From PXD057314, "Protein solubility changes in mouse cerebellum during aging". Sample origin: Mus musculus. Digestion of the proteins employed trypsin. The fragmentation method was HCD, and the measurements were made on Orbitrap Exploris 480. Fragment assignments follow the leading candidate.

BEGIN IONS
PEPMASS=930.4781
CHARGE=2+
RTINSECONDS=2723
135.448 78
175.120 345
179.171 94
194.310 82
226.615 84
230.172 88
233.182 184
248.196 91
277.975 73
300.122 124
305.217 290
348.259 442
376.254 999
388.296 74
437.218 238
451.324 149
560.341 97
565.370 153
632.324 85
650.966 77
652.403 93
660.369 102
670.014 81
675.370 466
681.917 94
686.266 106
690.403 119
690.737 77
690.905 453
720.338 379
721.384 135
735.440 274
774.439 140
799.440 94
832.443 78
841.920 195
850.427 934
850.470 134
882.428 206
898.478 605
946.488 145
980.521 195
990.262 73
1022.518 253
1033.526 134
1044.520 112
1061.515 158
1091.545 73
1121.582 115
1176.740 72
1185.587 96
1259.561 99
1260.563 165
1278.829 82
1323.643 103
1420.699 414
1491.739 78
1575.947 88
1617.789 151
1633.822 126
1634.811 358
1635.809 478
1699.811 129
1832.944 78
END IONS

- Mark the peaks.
  451.32 y1, 565.37 y2, 652.40 y3, 799.44 y4, 1185.59 y8, 376.25 b1, 560.34 b3, 675.37 b4, 774.44 b5, 946.49 b7, 1061.52 b8, 735.44 y4-64, 850.47 y5-64, 1022.52 y7-64, 1121.58 y8-64, 1323.64 y10-64, 1420.70 y11-64, 348.26 a1, 1033.53 a8, 898.48 p-64^2, 300.12 int PSD, 305.22 cleaved tag

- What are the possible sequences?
  (+304.21)-APSDVGDDM(+15.99)SNK(+304.21)
Confidence: 0.99
Not ruled out: n/a

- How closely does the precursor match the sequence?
  By calculation the m/z is 930.4687, which means an error of +10.1 ppm.

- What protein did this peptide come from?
  Syndecan-4 (Sdc4, O35988), residues 117 to 128.